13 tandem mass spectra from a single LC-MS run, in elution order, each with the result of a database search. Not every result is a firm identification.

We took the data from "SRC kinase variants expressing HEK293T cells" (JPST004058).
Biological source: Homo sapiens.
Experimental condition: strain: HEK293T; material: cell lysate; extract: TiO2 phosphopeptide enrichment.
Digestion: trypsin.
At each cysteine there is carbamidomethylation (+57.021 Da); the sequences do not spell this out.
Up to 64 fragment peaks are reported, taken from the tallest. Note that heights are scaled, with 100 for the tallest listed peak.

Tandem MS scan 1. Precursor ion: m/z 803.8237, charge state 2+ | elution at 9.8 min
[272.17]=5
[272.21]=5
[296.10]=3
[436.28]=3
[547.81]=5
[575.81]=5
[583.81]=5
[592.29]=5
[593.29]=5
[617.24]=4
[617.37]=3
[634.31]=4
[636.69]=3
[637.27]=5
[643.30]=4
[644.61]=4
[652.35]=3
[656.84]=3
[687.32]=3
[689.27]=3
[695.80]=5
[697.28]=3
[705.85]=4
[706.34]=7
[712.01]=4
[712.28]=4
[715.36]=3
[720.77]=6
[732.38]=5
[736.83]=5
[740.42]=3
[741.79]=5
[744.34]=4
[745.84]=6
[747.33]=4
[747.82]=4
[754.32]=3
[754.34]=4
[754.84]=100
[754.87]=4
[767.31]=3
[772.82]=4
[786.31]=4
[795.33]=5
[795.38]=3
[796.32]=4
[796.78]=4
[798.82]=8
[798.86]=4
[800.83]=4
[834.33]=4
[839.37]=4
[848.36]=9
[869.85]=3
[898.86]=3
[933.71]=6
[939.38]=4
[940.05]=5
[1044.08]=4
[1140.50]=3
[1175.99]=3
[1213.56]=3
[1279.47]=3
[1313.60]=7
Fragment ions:
272.17,y2
296.10,b2
592.29,b5
637.27,y5
754.84,parent-H3PO4(2+)
1213.56,y11-H3PO4
Sequence: KS(+79.97)PAKS(+79.97)PNPST(+79.97)PR
ID confidence: 0.20
Not ruled out: KS(+79.97)PAKS(+79.97)PNPS(+79.97)TPR - 0.10; something else - 0.70
The fragments leave the site open.

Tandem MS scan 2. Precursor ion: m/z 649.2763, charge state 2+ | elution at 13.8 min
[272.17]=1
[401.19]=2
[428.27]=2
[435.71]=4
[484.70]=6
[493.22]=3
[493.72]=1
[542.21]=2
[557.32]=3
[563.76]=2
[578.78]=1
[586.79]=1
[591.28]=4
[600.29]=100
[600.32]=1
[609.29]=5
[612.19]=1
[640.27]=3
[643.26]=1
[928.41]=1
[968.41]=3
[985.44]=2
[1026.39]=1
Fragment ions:
272.17,y2
401.19,y6(2+)
428.27,y3
435.71,y7-H3PO4(2+)
484.70,y7(2+)
493.22,y8-H3PO4(2+)
542.21,y8(2+)
557.32,y4
600.29,parent-H3PO4(2+)
612.19,b5
640.27,parent-H2O(2+)
643.26,b6-H3PO4
928.41,b8-H3PO4
985.44,y8-H3PO4
1026.39,b8
Sequence: TLDS(+79.97)DEERPR
ID confidence: 0.99
Not ruled out: none
Theoretical neutral mass: 1296.5347 Da
Explained intensity: 87%
Protein: HIRA-interacting protein 3 (HIRIP3, Q9BW71)
Position in protein: 527-536

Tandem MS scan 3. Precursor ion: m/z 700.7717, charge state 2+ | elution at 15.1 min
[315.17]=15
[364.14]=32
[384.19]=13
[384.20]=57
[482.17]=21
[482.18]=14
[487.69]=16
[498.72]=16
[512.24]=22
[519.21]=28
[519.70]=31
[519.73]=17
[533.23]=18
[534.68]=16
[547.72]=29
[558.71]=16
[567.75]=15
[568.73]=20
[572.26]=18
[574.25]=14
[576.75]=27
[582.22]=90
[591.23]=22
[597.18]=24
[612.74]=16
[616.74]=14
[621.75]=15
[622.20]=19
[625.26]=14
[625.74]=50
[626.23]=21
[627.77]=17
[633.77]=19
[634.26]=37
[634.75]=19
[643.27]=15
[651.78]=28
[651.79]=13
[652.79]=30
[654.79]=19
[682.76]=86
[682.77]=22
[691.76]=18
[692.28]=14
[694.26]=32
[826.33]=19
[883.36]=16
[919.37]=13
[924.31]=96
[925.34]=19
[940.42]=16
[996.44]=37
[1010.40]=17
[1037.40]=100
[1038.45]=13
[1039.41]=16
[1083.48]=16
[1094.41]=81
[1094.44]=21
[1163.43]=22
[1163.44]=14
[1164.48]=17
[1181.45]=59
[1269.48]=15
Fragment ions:
315.17,b3
364.14,y4
384.20,b4-H3PO4
482.17,b4
498.72,b10-H3PO4(2+)
519.21,b9(2+)
547.72,b10(2+)
574.25,y6-H2O
582.22,b11-H2O(2+)
591.23,b11(2+)
625.74,b12-H2O(2+)
626.23,b12-NH3(2+)
634.75,b12(2+)
651.78,parent-H3PO4(2+)
691.76,parent-H2O(2+)
694.26,b6
826.33,b8-H3PO4
919.37,y9
924.31,b8
996.44,b10-H3PO4
1037.40,b9
1083.48,b11-H3PO4
1094.41,b10
1163.44,b11-H2O
1181.45,b11
Sequence: RSAS(+79.97)PDDDLGSSN
ID confidence: 0.80
Not ruled out: RS(+79.97)ASPDDDLGSSN - 0.20
The fragments leave the site open.
Protein: Small acidic protein (SMAP, O00193)
Position in protein: 14-26

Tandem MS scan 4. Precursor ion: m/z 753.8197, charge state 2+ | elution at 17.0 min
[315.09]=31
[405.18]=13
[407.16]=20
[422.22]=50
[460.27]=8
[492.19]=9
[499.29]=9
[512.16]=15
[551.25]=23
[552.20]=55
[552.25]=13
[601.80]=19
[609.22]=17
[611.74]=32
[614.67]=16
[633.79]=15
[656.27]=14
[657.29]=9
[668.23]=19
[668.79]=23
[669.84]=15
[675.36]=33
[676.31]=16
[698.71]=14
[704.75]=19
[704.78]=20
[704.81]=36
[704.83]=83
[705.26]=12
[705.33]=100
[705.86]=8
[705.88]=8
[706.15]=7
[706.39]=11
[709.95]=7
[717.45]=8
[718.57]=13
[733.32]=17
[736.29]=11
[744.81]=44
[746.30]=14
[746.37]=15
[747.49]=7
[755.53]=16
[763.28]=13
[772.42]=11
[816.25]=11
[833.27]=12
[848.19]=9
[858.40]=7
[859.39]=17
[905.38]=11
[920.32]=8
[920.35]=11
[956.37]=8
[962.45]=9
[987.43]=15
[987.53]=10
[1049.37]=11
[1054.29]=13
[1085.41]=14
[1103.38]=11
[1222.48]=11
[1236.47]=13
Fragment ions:
422.22,b4
551.25,b5
611.74,y10(2+)
676.31,y12-H3PO4(2+)
704.83,parent-H3PO4(2+)
705.33,parent-H3PO4(2+) M+1
744.81,parent-H2O(2+)
816.25,b7-NH3
858.40,y8-H3PO4
920.32,b8
956.37,y8
987.43,y9-H3PO4
1049.37,b9
1085.41,y9
1222.48,y10
Sequence: GNLHES(+79.97)DSESVPR
ID confidence: 0.70
Not ruled out: GNLHESDS(+79.97)ESVPR - 0.25
The fragments leave the site open.
Protein: Kinectin (KTN1, Q86UP2)
Position in protein: 70-82

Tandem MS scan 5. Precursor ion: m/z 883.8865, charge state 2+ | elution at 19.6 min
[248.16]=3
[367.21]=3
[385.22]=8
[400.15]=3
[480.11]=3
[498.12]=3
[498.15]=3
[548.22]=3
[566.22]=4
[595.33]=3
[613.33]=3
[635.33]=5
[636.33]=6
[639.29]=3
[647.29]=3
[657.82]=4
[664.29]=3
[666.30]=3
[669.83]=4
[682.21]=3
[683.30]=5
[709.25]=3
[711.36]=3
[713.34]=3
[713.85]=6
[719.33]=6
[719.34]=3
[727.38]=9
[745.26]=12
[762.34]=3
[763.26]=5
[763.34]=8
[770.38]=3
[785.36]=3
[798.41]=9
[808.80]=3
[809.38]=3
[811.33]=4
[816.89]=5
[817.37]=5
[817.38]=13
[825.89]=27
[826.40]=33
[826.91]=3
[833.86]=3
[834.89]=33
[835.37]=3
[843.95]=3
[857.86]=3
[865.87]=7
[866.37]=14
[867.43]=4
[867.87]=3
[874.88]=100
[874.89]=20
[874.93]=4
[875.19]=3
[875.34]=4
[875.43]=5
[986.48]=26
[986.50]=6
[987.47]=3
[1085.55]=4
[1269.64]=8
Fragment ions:
248.16,y2
367.21,y3-H2O
385.22,y3
400.15,b4-H3PO4
480.11,b4-H2O
498.12,b4
595.33,y5-H2O
613.33,y5
635.33,y12(2+)
669.83,y13-H3PO4(2+)
682.21,b6
683.30,b7-H3PO4
713.34,y14-H3PO4(2+)
727.38,y6
762.34,y14(2+)
763.26,b7-H2O
770.38,y15-H3PO4(2+)
798.41,y7
834.89,parent-H3PO4(2+)
867.43,y8-H2O
874.88,parent-H2O(2+)
986.48,y9
1085.55,y10
1269.64,y12
Sequence: ENSS(+79.97)PSVTSANLDHTK
ID confidence: 0.95
Not ruled out: none
Theoretical neutral mass: 1765.7520 Da
Explained intensity: 50%
Protein: Cyclin-K (CCNK, O75909)
Position in protein: 6-21

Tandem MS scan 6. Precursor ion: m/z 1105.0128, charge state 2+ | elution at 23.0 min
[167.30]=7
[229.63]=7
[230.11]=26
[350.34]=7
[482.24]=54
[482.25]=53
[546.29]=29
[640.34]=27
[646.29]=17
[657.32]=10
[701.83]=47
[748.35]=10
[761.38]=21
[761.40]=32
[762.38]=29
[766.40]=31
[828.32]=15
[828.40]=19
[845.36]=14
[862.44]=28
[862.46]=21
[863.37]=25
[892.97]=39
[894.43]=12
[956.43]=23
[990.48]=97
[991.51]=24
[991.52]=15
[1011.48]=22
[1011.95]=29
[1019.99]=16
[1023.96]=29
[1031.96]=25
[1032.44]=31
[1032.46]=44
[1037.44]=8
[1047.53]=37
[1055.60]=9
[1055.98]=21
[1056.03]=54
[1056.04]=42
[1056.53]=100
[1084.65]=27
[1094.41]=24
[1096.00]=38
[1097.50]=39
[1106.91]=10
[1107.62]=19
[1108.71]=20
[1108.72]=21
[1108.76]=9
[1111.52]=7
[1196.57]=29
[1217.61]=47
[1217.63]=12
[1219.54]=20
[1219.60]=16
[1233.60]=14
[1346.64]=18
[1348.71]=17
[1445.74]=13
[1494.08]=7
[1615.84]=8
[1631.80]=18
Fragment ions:
482.24,b5-H3PO4
546.29,y5
640.34,internal-PSVENI
657.32,y6-NH3
761.38,y7
845.36,b8-H2O
862.44,y8
863.37,b8
894.43,b9-H3PO4
990.48,y9
1056.03,parent-H3PO4(2+)
1056.53,parent-H3PO4(2+) M+1
1096.00,parent-H2O(2+)
1217.61,y11
1219.54,b11
1346.64,y12
1445.74,y13
Sequence: VAQNS(+79.97)PSVENIQTSQAEQAK
ID confidence: 0.90
Not ruled out: none
Theoretical neutral mass: 2208.0060 Da
Explained intensity: 37%
Protein: PHD finger protein 3 (PHF3, Q92576)
Position in protein: 1718-1737

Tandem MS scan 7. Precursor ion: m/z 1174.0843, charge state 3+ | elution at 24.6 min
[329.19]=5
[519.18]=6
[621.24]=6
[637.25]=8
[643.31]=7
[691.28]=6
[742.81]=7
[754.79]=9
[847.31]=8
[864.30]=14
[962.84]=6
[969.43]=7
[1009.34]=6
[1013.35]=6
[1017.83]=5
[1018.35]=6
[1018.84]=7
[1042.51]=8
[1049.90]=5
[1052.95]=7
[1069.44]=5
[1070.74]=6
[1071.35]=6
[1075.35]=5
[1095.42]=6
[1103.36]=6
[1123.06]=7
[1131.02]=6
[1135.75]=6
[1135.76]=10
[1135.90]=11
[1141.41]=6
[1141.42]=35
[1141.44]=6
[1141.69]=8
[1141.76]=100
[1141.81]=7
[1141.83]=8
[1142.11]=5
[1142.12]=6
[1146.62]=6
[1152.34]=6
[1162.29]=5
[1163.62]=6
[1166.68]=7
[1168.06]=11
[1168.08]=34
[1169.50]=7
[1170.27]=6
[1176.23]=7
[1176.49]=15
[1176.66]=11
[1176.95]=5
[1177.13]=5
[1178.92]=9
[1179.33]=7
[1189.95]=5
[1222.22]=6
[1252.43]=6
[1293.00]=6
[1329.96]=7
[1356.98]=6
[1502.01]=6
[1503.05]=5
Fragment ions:
519.18,y3
754.79,y11(2+)
864.30,y6
1017.83,y15(2+)
1071.35,b17(2+)
1075.35,y16(2+)
1095.42,b9
1103.36,y25(3+)
1141.42,parent-H3PO4(3+)
1141.76,parent-H3PO4(3+) M+1
1168.08,parent-H2O(3+)
Sequence: VLDEEGS(+79.97)EREFDEDS(+79.97)DEKEEEEDTY(+79.97)EK
ID confidence: 0.60
Not ruled out: something else - 0.40

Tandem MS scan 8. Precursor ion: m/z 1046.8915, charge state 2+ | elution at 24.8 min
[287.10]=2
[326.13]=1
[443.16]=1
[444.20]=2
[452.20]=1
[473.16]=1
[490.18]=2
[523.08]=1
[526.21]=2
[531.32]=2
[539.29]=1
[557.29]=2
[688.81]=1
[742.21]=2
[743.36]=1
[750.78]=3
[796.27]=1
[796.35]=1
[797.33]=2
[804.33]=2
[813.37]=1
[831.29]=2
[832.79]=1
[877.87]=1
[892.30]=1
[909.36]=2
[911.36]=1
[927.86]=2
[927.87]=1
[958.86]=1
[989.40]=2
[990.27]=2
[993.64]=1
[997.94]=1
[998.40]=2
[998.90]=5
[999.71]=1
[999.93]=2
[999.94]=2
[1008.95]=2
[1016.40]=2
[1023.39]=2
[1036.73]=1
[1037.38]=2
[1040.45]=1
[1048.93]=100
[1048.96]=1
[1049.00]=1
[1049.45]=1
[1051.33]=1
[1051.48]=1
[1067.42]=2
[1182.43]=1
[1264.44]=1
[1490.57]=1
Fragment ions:
452.20,y3-H2O
796.27,b7
911.36,y7
1023.39,y8-NH3
1182.43,b10
Sequence: ILGS(+79.97)DDDEQEDPNDYCK
ID confidence: 0.60
Not ruled out: something else - 0.40

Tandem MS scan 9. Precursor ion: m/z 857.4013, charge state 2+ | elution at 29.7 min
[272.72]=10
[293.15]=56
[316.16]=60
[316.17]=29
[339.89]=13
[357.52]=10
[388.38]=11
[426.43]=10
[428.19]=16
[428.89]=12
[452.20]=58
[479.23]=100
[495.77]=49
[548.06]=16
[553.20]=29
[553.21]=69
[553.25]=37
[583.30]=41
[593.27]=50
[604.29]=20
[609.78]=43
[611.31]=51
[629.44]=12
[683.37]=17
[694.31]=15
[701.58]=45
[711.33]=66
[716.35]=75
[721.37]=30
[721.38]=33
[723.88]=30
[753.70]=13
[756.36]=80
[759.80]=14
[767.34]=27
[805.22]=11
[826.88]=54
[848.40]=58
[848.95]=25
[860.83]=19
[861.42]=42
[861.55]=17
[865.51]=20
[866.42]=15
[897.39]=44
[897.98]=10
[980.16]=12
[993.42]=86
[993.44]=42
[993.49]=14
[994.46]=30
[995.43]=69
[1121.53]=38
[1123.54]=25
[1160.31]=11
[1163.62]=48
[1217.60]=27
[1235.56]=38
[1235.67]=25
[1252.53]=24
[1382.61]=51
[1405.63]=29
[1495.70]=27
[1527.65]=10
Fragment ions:
293.15,y2-NH3
316.17,b3
479.23,b4
553.21,y3
593.27,b5
609.78,y9-NH3(2+)
694.31,b11-NH3(2+)
721.37,b6
756.36,y11(2+)
767.34,y5
848.40,parent-H2O(2+)
993.44,y7
1121.53,y8
1235.56,y9
Sequence: AMIYNKPETIY(+79.97)YK
ID confidence: 0.60
Not ruled out: AMIYNKPETIYY(+79.97)K - 0.40
The fragments leave the site open.
Protein: Bromodomain-containing protein 7 (BRD7, Q9NPI1)
Position in protein: 207-219

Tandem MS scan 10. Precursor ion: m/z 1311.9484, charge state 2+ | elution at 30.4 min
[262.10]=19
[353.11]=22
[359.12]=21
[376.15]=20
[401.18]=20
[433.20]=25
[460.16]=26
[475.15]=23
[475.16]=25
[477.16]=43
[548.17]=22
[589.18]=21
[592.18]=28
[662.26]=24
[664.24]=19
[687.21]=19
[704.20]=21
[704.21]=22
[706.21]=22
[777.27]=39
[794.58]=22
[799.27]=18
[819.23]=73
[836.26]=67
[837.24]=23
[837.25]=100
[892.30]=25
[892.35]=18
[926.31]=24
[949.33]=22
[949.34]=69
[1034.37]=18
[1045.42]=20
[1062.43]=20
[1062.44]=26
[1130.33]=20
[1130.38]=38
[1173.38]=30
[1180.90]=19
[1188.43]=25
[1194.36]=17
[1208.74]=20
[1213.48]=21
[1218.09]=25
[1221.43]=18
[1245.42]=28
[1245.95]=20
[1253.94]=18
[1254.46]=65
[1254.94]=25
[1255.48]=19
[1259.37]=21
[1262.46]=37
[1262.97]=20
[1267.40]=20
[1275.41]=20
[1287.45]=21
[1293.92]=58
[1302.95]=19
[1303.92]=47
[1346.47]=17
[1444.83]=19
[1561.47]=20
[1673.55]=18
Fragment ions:
359.12,y3-H2O
477.16,b4
589.18,y5-H2O
704.20,y6-H2O
777.27,b8
819.23,y7-H2O
837.24,y7
892.30,b9
1130.33,b11
1259.37,b12
1302.95,parent-H2O(2+)
1346.47,y12-H2O
1673.55,b16
Sequence: MESEGGADDS(+79.97)AEEGDLLDDDDNED
ID confidence: 0.90
Not ruled out: none
Theoretical neutral mass: 2621.8596 Da
Explained intensity: 20%
Protein: Heterogeneous nuclear ribonucleoproteins C1/C2 (HNRNPC, P07910)
Position in protein: 251-274

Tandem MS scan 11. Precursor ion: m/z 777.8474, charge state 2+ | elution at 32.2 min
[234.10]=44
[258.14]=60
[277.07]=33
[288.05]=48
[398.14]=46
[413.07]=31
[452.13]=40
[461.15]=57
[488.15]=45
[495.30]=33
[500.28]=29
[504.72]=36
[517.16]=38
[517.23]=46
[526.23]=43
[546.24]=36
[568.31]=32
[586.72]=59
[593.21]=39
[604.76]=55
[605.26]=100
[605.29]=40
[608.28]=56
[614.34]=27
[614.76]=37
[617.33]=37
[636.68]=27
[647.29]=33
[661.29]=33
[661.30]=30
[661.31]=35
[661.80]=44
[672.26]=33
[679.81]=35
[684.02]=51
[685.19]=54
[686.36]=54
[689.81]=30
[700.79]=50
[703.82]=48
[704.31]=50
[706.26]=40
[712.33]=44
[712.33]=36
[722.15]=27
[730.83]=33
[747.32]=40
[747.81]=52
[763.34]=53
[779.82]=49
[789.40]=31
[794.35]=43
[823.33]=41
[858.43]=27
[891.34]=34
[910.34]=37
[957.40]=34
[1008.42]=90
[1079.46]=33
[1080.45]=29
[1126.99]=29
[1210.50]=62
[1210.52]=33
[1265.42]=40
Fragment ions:
234.10,y2
452.13,b3
504.72,b8(2+)
604.76,b10(2+)
661.30,b11(2+)
661.80,b11(2+) M+1
891.34,b7-H2O
1008.42,b8
1079.46,b9
Sequence: AY(+79.97)HEQLSVAEITN
ID confidence: 0.50
Not ruled out: something else - 0.50

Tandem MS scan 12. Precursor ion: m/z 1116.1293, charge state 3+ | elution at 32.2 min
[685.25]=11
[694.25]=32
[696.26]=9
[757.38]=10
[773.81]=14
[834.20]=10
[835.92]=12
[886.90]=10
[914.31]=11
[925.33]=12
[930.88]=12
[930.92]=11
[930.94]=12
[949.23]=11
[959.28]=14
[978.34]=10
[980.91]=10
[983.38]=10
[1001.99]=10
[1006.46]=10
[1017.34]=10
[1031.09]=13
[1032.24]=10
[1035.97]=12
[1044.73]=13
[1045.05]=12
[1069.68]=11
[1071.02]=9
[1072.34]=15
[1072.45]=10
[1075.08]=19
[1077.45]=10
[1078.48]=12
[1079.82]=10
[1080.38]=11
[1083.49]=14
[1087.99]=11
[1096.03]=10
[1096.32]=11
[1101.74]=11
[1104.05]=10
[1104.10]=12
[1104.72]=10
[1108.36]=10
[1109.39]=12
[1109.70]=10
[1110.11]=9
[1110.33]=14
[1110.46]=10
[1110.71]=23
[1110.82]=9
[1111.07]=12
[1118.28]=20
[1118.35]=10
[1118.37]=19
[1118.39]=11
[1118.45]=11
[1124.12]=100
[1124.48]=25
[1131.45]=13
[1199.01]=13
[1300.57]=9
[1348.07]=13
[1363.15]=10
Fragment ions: none
Sequence: no reliable match

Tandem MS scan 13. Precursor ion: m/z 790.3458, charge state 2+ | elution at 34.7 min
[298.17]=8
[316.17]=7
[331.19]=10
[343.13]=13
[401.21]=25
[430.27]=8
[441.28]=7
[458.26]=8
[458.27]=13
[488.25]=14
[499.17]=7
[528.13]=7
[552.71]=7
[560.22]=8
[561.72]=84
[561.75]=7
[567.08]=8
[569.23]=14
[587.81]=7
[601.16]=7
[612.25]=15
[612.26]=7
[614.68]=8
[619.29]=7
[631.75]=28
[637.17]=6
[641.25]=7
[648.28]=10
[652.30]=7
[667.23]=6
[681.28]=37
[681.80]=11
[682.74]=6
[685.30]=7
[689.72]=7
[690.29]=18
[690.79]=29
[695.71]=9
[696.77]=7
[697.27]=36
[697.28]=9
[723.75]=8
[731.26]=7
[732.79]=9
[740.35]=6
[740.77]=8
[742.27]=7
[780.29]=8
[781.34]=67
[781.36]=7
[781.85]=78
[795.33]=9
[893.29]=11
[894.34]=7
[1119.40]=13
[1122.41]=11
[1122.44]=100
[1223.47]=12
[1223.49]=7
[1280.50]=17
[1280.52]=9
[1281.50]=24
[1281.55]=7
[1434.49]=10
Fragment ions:
401.21,y3
430.27,a5
458.26,b5
488.25,y4
552.71,y8-H2O(2+)
561.72,y8(2+)
612.25,y9(2+)
619.29,y5
631.75,y10-H2O(2+)
681.28,y11-H2O(2+)
690.29,y11(2+)
690.79,y11(2+) M+1
781.34,parent-H2O(2+)
781.85,parent-NH3(2+)
1122.44,y8
1223.47,y9
1280.50,y10
1281.50,y10 M+1
Sequence: SLVGTPY(+79.97)YMSPER
ID confidence: 0.75
Not ruled out: SLVGTPYY(+79.97)MSPER - 0.25
The fragments leave the site open.